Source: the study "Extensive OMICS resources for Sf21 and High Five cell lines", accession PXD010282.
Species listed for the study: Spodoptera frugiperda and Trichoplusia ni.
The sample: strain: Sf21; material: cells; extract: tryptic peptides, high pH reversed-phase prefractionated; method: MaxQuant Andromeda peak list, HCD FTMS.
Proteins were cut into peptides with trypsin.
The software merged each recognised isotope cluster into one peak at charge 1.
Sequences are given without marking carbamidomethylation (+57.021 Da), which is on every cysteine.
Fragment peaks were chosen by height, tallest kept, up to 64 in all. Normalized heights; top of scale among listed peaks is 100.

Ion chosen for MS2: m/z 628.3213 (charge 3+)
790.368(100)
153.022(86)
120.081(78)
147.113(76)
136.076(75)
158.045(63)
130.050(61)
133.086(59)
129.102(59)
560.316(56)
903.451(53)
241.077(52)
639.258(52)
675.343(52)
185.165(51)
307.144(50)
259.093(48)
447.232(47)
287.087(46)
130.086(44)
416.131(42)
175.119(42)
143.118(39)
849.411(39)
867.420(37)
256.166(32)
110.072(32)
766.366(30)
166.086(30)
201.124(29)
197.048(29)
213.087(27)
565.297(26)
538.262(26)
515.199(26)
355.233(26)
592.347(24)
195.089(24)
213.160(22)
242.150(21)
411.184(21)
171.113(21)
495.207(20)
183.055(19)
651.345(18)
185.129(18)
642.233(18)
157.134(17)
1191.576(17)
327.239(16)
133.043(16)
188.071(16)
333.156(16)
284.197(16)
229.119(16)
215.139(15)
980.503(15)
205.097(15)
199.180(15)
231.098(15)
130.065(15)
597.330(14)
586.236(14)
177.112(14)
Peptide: GHLTELDTLLDDLSNAR - 0.99
Modified residues: none
Monoisotopic mass: 1881.9432 Da
Precursor mass error: -0.6 ppm
Explained intensity: 26%
Cleavages seen: 11 of 16
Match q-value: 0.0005
Measured neutral mass: 1881.942 Da
Order not shown by the fragments: G1-H2, L3-E5, S14-A16
Matched peaks:
110.07,immonium H
175.12,y1
195.09,b2
447.23,y4
538.26,b5
560.32,y5
651.35,b6
675.34,y6
766.37,b7
790.37,y7
849.41,b8-H2O
867.42,b8
903.45,y8
980.50,b9